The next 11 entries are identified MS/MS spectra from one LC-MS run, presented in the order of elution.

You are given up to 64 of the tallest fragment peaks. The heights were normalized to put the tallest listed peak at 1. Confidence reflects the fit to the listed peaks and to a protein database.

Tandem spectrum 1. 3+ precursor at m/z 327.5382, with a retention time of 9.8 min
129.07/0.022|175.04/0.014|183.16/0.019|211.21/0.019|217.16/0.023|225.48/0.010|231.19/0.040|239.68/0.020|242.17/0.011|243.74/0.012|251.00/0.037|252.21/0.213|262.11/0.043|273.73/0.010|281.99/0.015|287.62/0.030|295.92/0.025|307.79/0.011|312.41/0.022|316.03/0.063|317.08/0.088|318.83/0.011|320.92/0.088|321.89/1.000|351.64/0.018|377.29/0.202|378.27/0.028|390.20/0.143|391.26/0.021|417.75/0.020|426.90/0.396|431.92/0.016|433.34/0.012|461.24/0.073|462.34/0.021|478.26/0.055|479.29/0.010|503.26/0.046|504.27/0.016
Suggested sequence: KVLHIQSR - 99%
Mods: none | Elemental formula: C43H77N15O11 | Precursor mass error: +0.1 ppm | Backbone bonds with an ion: 6 of 7 | Protein: FMN-dependent NADH:quinone oxidoreductase (azoR, Q932K5) | Stretches of unproven order: S7-R8
Peak annotations: precursor-H2O+++ at 321.89 | y7++ at 426.90 | y4++ at 252.21 | y6++ at 377.29 | y3 at 390.20 | y5++ at 320.92 | b4 at 478.26 | y4 at 503.26 | y2 at 262.11 | y3 M+1 at 391.26 | y4 M+1 at 504.27 | b4 M+1 at 479.29

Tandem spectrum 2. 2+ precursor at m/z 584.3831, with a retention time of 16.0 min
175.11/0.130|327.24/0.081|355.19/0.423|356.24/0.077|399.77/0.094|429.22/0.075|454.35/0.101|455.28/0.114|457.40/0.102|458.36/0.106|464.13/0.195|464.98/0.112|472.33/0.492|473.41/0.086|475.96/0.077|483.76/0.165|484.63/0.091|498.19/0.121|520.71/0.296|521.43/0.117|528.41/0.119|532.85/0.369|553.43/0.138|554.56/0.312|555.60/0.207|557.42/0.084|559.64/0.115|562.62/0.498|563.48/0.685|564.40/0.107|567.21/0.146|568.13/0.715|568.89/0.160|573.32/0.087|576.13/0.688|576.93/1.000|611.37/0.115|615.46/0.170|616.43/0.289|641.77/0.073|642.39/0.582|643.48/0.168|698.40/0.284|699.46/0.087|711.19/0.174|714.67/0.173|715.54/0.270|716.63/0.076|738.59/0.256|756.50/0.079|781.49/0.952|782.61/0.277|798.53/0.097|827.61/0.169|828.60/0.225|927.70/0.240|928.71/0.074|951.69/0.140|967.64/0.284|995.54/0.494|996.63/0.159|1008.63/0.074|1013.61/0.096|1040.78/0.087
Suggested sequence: KIVIVSAPGKR - 90%
Mods: none | Elemental formula: C53H98N16O13 | Precursor mass error: +1.5 ppm | Backbone bonds with an ion: 6 of 10 | Protein: Aspartokinase (thrA, A0A0H3KCK0) | Stretches of unproven order: K1-V3, P8-K10
Peak annotations: y7 at 714.67 | y6 at 615.46 | y8 at 827.61 | b5 at 553.43 | y1 at 175.11 | y5 at 528.41 | y4 at 457.40 | b4 at 454.35

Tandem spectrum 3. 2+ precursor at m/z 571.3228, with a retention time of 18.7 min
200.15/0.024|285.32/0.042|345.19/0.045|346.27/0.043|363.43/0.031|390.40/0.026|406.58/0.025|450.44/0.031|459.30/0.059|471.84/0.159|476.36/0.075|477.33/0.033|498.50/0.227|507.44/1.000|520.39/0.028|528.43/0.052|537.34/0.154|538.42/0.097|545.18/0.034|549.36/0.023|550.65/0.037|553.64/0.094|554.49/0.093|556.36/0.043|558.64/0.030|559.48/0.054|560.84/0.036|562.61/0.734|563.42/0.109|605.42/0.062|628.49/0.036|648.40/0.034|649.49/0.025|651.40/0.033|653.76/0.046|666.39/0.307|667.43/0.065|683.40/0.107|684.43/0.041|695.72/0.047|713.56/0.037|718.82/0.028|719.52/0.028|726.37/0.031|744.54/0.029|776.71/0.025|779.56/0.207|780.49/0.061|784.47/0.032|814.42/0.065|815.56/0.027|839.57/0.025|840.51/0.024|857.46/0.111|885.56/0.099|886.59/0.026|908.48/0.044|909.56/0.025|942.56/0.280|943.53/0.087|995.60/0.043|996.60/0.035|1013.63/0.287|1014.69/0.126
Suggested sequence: KAYLESFRK - 99%
Mods: none | Elemental formula: C53H84N14O14 | Precursor mass error: +1.7 ppm | Backbone bonds with an ion: 7 of 8 | Protein: UPF0291 protein SAV1341 (SAV1341, P60074) | Stretches of unproven order: R8-K9
Peak annotations: y8++ at 507.44 | precursor-H2O++ at 562.61 | y5 at 666.39 | y8 at 1013.63 | y7 at 942.56 | b8++ or y8-H2O++ at 498.50 | y6 at 779.56 | y7++ at 471.84 | y4 at 537.34 | y8 M+1 at 1014.69 | y7 M+1 at 943.53 | b4 at 476.36 | y5 M+1 at 667.43 | b5 at 605.42 | y6 M+1 at 780.49 | b4-NH3 at 459.30 | b3-H2O at 345.19 | y2-H2O at 285.32 | y5-H2O at 648.40 | y3 at 450.44 | y4-NH3 at 520.39 | b7 at 839.57 | b2 at 200.15

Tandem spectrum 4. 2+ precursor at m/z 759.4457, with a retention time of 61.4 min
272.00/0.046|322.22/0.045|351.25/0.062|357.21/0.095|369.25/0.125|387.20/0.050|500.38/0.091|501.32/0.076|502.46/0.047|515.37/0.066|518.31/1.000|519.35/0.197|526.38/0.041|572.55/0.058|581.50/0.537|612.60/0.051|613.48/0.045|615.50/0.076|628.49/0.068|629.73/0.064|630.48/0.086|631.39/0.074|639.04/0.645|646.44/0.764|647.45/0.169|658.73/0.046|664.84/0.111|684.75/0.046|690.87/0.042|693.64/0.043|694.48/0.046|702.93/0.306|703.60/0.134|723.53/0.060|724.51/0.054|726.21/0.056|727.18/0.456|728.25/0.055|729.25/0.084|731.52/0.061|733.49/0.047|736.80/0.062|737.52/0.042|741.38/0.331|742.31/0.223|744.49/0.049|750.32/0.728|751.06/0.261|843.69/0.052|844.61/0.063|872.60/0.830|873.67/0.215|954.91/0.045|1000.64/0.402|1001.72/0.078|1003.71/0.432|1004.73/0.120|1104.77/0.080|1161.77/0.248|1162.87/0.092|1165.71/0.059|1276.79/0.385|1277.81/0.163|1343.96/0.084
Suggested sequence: IKDGTMILKPVFR - 99%
Mods: none | Elemental formula: C70H120N18O17S | Precursor mass error: -2.0 ppm | Backbone bonds with an ion: 10 of 12 | Protein: Glutamyl-aminopeptidase (NWMN_1638, A0A0H3KH34) | Stretches of unproven order: P10-V11
Peak annotations: y4 at 518.31 | y7 at 872.60 | y5 at 646.44 | precursor-H2O++ at 750.32 | y11++ at 639.04 | y10++ at 581.50 | y8 at 1003.71 | b9 at 1000.64 | y11 at 1276.79 | b7-H2O at 741.38 | y12++ at 702.93 | y10 at 1161.77 | y7 M+1 at 873.67 | y4 M+1 at 519.35 | y5 M+1 at 647.45 | y11 M+1 at 1277.81 | y8 M+1 at 1004.73 | b3 at 357.21 | y10 M+1 at 1162.87 | y4-H2O at 500.38 | b12 at 1343.96 | y9 at 1104.77 | b9 M+1 at 1001.72 | b5 at 515.37 | a8 at 844.61 | a7 at 731.52 | y2 at 322.22

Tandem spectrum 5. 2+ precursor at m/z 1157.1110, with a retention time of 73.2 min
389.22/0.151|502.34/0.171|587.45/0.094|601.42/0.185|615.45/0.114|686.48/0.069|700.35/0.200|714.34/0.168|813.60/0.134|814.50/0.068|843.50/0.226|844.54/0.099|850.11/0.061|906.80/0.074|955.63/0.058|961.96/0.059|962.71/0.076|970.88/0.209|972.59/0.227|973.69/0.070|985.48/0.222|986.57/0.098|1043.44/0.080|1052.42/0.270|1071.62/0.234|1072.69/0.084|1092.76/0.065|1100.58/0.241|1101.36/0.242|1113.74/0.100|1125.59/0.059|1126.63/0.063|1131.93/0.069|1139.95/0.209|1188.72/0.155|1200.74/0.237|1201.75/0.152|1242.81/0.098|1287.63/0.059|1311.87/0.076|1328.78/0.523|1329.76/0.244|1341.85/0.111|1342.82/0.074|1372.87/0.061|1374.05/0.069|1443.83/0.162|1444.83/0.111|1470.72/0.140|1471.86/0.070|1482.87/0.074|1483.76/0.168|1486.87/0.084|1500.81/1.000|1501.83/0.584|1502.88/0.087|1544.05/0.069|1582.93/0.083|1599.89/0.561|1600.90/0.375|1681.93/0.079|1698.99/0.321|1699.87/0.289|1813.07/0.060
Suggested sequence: IPYQIVVGDKEVENNQVNVR - 99%
Mods: none | Elemental formula: C101H165N29O33 | Precursor mass error: -2.2 ppm | Backbone bonds with an ion: 13 of 19 | Protein: Threonine--tRNA ligase (thrS, A6QHL6) | Stretches of unproven order: N14-R20
Peak annotations: y13 at 1500.81 | y13 M+1 at 1501.83 | y14 at 1599.89 | y11 at 1328.78 | y14 M+1 at 1600.90 | y15 at 1698.99 | y15 M+1 at 1699.87 | y18++ at 1052.42 | y11 M+1 at 1329.76 | y19++ at 1100.58 | y10 at 1200.74 | y9 at 1071.62 | y8 at 972.59 | y7 at 843.50 | b9 at 985.48 | y17++ at 970.88 | b4 at 502.34 | y13-NH3 at 1483.76 | b6 at 714.34 | y12 at 1443.83 | y10 M+1 at 1201.75 | b13 at 1470.72 | b7 at 813.60 | y5 or b5 at 615.45 | b12 at 1341.85 | y12 M+1 at 1444.83 | b10 at 1113.74 | y7 M+1 at 844.54 | b9 M+1 at 986.57 | b11 at 1242.81 | a5 at 587.45 | y9 M+1 at 1072.69 | y14-NH3 at 1582.93 | y11-NH3 at 1311.87 | y16++ at 906.80 | y13-H2O at 1482.87 | b12 M+1 at 1342.82 | y8 M+1 at 973.69 | b13 M+1 at 1471.86 | a6 at 686.48 | b7 M+1 at 814.50 | y8-NH3 at 955.63

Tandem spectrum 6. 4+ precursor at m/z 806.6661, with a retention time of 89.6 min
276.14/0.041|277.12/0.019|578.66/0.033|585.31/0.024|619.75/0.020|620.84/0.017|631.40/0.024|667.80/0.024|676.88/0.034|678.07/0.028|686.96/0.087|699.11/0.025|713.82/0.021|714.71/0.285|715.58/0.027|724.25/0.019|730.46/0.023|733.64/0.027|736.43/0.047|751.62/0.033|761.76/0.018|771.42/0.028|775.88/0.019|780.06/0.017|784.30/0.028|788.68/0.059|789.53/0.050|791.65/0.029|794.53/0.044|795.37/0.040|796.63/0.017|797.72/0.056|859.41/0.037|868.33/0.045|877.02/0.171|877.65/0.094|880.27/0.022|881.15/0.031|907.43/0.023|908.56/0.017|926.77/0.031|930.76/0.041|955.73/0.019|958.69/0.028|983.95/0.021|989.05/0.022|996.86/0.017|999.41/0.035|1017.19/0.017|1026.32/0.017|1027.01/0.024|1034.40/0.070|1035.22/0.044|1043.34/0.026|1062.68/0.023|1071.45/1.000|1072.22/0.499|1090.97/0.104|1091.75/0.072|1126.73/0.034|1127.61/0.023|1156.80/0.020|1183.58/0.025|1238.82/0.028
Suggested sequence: NLESQKDDLITDVPVNKVQDIENNQNLK - 99%
Mods: none | Elemental formula: C136H227N39O51 | Precursor mass error: -0.5 ppm | Backbone bonds with an ion: 7 of 27 | Protein: ABC transporter, substrate-binding protein (NWMN_0173, A0A0H3KDN6) | Stretches of unproven order: N1-L9, I10-T11, P14-D20, N23-K28
Peak annotations: y15++ at 877.02 | y19++ at 1090.97 | b12++ at 686.96 | y7 at 859.41 | b20++ at 1126.73 | y16++ at 926.77 | y6 at 730.46 | y17++ at 983.95

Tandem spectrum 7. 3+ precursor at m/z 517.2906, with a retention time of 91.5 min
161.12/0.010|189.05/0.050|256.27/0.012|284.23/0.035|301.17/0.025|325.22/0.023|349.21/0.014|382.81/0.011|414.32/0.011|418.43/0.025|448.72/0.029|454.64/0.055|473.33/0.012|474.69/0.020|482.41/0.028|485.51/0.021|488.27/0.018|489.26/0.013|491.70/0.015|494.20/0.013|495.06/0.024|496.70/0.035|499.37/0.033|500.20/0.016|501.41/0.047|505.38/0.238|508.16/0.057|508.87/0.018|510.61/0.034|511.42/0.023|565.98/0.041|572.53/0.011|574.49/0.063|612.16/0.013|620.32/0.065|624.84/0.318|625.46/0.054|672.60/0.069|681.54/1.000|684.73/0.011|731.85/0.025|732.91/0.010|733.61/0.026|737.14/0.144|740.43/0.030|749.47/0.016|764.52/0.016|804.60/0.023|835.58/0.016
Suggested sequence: STLTQALADKLNFK - 99%
Mods: none | Elemental formula: C69H116N18O22 | Precursor mass error: -0.8 ppm | Backbone bonds with an ion: 6 of 13 | Protein: Uncharacterized protein (NWMN_0518, A0A0H3K765) | Stretches of unproven order: T4-A6, A8-D9, K10-K14
Peak annotations: y12++ at 681.54 | y11++ at 624.84 | b2 at 189.05 | b3-H2O at 284.23 | y13++ at 731.85 | y7++ at 418.43 | y5++ at 325.22 | y8++ at 474.69

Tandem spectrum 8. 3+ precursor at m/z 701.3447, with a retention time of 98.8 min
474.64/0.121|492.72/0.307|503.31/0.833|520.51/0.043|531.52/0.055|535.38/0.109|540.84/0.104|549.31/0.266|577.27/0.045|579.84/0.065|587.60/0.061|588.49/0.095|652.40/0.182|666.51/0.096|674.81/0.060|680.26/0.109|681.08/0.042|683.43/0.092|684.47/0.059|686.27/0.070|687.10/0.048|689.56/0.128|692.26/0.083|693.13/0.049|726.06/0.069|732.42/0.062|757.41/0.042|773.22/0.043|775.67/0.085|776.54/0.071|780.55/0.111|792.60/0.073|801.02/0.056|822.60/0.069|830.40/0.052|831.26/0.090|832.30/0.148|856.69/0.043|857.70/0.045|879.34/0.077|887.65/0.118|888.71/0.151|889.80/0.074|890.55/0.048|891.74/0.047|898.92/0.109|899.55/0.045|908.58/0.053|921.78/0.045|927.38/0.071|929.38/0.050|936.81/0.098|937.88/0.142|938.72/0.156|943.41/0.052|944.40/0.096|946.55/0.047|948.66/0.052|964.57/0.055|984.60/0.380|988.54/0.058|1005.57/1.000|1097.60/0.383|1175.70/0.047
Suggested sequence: HTNEGIFQGLPQNFNVMR - 99%
Mods: none | Elemental formula: C92H140N28O27S | Precursor mass error: -1.9 ppm | Backbone bonds with an ion: 10 of 17 | Protein: Para-aminobenzoate synthase component II (pabA, A0A0H3K6Q7) | Stretches of unproven order: H1-I6, F7-Q8, N15-V16
Peak annotations: y8 at 1005.57 | y8++ at 503.31 | b10 at 1097.60 | b9 at 984.60 | b9++ at 492.72 | b10++ at 549.31 | b6 or y11++ at 652.40 | y6 at 780.55 | b16++ at 898.92 | y5 at 666.51 | y10++ at 588.49 | b14++ at 792.60 | y12++ at 726.06 | y8-NH3 at 988.54 | b17++ at 964.57 | y7 at 908.58 | y10 at 1175.70

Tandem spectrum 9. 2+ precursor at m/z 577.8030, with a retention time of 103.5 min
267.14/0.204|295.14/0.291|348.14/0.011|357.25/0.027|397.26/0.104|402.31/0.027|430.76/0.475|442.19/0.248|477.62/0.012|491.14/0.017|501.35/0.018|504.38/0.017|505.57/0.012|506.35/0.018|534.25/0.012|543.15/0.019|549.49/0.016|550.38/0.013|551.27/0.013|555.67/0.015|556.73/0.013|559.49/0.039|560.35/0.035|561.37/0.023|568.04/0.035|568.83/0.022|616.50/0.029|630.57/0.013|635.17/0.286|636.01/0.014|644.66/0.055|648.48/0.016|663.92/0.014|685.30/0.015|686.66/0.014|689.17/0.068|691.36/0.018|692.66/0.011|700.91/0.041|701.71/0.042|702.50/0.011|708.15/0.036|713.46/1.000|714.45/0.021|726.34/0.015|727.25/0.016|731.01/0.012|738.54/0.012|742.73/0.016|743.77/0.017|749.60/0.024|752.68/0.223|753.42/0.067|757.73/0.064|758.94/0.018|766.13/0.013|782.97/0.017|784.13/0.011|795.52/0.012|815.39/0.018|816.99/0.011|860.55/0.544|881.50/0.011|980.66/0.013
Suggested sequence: FFFPDVQVR - 99%
Mods: none | Elemental formula: C57H79N13O13 | Precursor mass error: -0.5 ppm | Backbone bonds with an ion: 4 of 8 | Protein: 6-phospho-beta-glucosidase (bglA, A0A0H3KAA4) | Stretches of unproven order: D5-V6, Q7-R9
Peak annotations: y6 at 713.46 | y7 at 860.55 | y7++ at 430.76 | b2 at 295.14 | b3 at 442.19 | a2 at 267.14 | b6 at 753.42 | y5 at 616.50 | y6++ at 357.25 | y3 at 402.31 | y6 M+1 at 714.45

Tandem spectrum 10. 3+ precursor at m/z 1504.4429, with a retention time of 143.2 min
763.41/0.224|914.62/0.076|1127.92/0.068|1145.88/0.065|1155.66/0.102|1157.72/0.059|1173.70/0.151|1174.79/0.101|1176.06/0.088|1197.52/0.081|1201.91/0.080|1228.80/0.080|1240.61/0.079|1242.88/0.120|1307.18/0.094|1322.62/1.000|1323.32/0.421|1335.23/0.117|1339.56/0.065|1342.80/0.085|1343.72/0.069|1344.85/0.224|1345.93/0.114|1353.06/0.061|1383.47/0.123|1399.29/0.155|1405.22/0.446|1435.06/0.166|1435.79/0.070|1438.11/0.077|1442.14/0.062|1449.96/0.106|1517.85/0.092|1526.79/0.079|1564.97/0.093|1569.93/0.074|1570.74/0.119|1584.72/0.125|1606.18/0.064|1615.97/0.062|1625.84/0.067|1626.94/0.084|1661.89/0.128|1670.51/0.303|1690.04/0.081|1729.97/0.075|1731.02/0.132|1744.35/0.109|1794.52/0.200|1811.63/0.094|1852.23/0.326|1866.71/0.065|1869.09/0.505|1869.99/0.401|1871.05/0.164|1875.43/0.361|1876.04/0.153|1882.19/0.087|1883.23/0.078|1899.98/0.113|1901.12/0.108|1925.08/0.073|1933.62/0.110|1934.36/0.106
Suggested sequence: ISVPIHYDTFPLIEQDPQQFKDAVNVGDVQILKPGESVQF - 90%
Mods: none | Elemental formula: C207H316N50O63 | Precursor mass error: +0.2 ppm | Backbone bonds with an ion: 12 of 39 | Protein: UPF0173 metal-dependent hydrolase NWMN_1601 (NWMN_1601, A6QHP1) | Stretches of unproven order: I1-S2, V3-F10, P11-L12, I13-E14, Q15-D16, P17-Q19, F20-D22, A23-V24, V26-G27, V29-K33, P34-F40
Peak annotations: y24++ at 1322.62 | b16 at 1869.09 | b16 M+1 at 1869.99 | b33++ at 1875.43 | y7 at 763.41 | y12 at 1344.85 | b10 at 1173.70 | b28++ at 1584.72 | y12 M+1 at 1345.93 | y18 at 1899.98 | y18 M+1 at 1901.12 | b10-H2O at 1155.66 | b10 M+1 at 1174.79 | y28++ at 1564.97 | b27-H2O++ at 1517.85 | b20-H2O++ at 1176.06 | y18-H2O at 1882.19 | b14 M+1 at 1626.94 | y11-NH3 or y33-H2O+++ at 1228.80 | b27++ at 1526.79 | y18-H2O M+1 at 1883.23 | y38+++ at 1438.11 | y16 at 1729.97 | b14 at 1625.84 | y21++ at 1145.88 | y15 at 1615.97

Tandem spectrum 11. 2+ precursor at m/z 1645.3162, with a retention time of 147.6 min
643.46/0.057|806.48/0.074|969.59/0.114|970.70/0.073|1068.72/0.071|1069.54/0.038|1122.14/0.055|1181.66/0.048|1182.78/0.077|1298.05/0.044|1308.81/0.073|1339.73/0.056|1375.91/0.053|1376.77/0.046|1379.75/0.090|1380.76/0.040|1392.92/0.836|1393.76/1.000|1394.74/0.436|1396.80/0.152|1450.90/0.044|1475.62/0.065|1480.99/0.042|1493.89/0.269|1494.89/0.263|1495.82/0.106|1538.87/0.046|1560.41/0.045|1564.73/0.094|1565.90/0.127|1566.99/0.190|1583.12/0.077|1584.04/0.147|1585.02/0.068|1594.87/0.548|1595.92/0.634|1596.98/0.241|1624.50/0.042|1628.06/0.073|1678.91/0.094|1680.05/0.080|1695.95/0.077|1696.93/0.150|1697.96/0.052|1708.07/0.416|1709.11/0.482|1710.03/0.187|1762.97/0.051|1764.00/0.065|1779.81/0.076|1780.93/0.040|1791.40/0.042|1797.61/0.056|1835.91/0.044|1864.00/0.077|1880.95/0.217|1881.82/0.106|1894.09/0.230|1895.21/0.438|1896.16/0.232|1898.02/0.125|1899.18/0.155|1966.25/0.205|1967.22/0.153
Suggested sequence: IIDELNNQQADAAWITTPLNVYYFTGYR - 90%
Mods: none | Elemental formula: C151H221N37O46 | Precursor mass error: +2.6 ppm | Backbone bonds with an ion: 9 of 27 | Protein: Uncharacterized peptidase SAV1708 (SAV1708, Q99TF5) | Stretches of unproven order: I1-A13, P18-L19, N20-V21, F24-R28
Peak annotations: y11 at 1392.92 | y13 M+1 at 1595.92 | y13 at 1594.87 | y14 M+1 at 1709.11 | y14 at 1708.07 | y12 at 1493.89 | y12 M+1 at 1494.89 | y15 at 1894.09 | b17-NH3 at 1880.95 | b17 M+1 at 1899.18 | b13 at 1396.80 | b14-NH3 at 1565.90 | b17 at 1898.02 | y7 at 969.59 | b17-NH3 M+1 at 1881.82 | b14-H2O at 1564.73 | b15-NH3 at 1678.91 | b13-NH3 at 1379.75 | b15-NH3 M+1 at 1680.05 | y9 at 1182.78 | b15 at 1695.95 | y6 at 806.48 | y7 M+1 at 970.70 | b12-NH3 at 1308.81 | y5 at 643.46 | y11-NH3 at 1375.91 | y11-NH3 M+1 at 1376.77 | b13-NH3 M+1 at 1380.76

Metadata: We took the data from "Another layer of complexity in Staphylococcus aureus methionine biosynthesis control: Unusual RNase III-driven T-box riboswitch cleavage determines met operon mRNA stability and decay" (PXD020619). Origin (species): Staphylococcus aureus subsp. aureus str. Newman. The sample: strain: Newman; material: cells; medium: chemically defined medium without methionine; treatment: methionine addition after methionine deprivation; dose: 10 mM methionine; time: 240 min after methionine addition; method: Orbitrap Elite, label-free. The digestion used trypsin. Fragmentation method: CID. Expect fragment mass errors of up to 0.5 m/z.